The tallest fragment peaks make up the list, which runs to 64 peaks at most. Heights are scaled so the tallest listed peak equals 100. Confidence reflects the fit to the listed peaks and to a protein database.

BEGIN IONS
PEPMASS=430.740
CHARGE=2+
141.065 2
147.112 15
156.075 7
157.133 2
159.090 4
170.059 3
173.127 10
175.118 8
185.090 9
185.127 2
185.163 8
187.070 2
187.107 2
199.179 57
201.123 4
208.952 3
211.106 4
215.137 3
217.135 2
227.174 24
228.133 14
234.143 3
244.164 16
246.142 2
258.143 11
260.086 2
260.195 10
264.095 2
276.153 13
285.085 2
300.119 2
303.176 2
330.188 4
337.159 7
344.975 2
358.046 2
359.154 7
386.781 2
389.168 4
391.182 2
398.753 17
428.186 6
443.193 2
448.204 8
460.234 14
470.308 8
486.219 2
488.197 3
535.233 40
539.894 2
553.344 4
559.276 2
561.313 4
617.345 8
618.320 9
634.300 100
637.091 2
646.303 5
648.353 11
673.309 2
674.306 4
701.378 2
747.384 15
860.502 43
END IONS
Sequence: LIVSGDEK - 0.50 / IIVSGDEK - 0.50
Mass alone cannot separate the I and L versions.
Measured neutral mass: 859.465 Da
Assignments (top candidate): y1+ = 147.11, y2+ = 276.15, y3+ = 391.18, y4+ = 448.20, y5+ = 535.23, y6+ = 634.30, y7+ = 747.38, b2+ = 227.17, y2-H2O+ = 258.14, a2+ = 199.18, int. VS = 187.11, int. SGD = 260.09, int. VSGD = 359.15

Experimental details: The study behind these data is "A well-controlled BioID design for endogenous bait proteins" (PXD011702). Sample species: Homo sapiens. Conditions of this sample: strain: HCT116; material: cells; treatment: doxorubicin and biotin; dose: doxorubicin 1 µM; biotin 50 µM; time: 24 h; medium: McCoy's 5A with dialyzed FBS; extract: streptavidin enrichment of biotinylated proteins. The peptides come from proteins digested with trypsin. The data come from Q Exactive. The software merged each recognised isotope cluster into one peak at charge 1.